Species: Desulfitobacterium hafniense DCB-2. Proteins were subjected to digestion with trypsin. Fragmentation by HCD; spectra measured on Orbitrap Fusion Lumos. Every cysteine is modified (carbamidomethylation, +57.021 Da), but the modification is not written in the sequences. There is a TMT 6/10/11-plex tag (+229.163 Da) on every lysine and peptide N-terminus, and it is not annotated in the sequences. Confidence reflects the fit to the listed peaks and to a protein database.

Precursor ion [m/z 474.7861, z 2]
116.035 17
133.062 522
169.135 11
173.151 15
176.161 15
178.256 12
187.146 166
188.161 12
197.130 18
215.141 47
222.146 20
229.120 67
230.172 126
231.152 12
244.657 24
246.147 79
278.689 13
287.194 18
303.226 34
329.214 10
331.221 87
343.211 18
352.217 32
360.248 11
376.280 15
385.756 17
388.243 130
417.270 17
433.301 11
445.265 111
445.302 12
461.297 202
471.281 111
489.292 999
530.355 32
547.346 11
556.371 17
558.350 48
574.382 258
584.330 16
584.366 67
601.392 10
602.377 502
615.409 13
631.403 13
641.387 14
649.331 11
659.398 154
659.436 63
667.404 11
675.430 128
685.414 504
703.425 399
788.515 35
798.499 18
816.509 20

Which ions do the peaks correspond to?
133.062 -> y1, 246.147 -> y2, 331.221 -> b1, 388.243 -> b2, 489.292 -> b3, 602.377 -> b4, 703.425 -> b5, 816.509 -> b6, 116.035 -> y1-NH3, 229.120 -> y2-NH3, 471.281 -> b3-H2O, 584.366 -> b4-H2O, 685.414 -> b5-H2O, 798.499 -> b6-H2O, 303.226 -> a1, 360.248 -> a2, 461.297 -> a3, 574.382 -> a4, 675.430 -> a5, 788.515 -> a6, 187.146 -> internal TI-CO, 197.130 -> internal TI-H2O, 215.141 -> internal TI, 230.172 -> intact tag

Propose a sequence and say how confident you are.
TGTITLN
Probability: 0.99

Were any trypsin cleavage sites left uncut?
No missed cleavages.

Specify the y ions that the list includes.
y1 and y2.

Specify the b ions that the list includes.
b1, b2, b3, b4, b5 and b6.